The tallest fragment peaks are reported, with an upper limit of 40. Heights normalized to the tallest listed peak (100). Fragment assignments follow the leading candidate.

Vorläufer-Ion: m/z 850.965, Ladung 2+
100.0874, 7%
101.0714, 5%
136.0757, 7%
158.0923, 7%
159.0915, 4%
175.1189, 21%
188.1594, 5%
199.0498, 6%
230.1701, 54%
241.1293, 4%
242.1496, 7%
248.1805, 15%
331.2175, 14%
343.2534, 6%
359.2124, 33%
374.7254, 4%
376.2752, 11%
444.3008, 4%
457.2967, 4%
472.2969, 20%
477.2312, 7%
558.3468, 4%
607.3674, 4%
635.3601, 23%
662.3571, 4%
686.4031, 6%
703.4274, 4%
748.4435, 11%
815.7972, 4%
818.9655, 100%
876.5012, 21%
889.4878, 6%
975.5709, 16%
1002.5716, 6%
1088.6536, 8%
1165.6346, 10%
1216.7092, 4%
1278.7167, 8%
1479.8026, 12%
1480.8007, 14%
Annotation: 175.12 is y1, 359.21 is b1, 472.30 is b2, 635.36 is b3, 748.44 is b4, 876.50 is b5, 975.57 is b6, 1088.65 is b7, 1216.71 is b8, 158.09 is y1-NH3, 662.36 is y5-CH4SO, 889.49 is y7-CH4SO, 1002.57 is y8-CH4SO, 1165.63 is y9-CH4SO, 1278.72 is y10-CH4SO, 331.22 is a1, 444.30 is a2, 607.37 is a3, 818.97 is precursor-CH4SO^2, 101.07 is Imm-Q, 136.08 is Imm-Y, 230.17 is cleaved tag
Peptide call: (tmt)-ELYLQVIQYM(ox)R
Confidence in the match: near certain, 99%
Modified residues: a TMT 6/10/11-plex tag on the N-terminus and oxidation on M10
Chemical formula: C75[13C]4H126N17[15N]O21S
Calculated monoisotopic mass: 1699.9170 Da
Share of listed intensity explained: 76%
Backbone bonds with an ion: 9 of 10
Protein match: Serine/threonine-protein kinase RIO1 (Riok1, Q922Q2)
Protein positions: 301-311
Protein's organism: Mus musculus
Precursor neutral mass: 1699.915 Da
Order taken from the database: Y9-M10

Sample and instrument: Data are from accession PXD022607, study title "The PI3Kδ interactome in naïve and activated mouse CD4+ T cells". Derived from Mus musculus. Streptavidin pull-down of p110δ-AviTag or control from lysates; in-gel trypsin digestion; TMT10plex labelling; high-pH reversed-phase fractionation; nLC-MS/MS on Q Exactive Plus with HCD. Sample conditions: material: CD4+ T cell blasts; extract: streptavidin affinity purification; mixed: p110δ-AviTag vs control pull-down, unstimulated vs TCR-stimulated. The protease used was trypsin. Spectra were recorded on Q Exactive Plus using HCD fragmentation.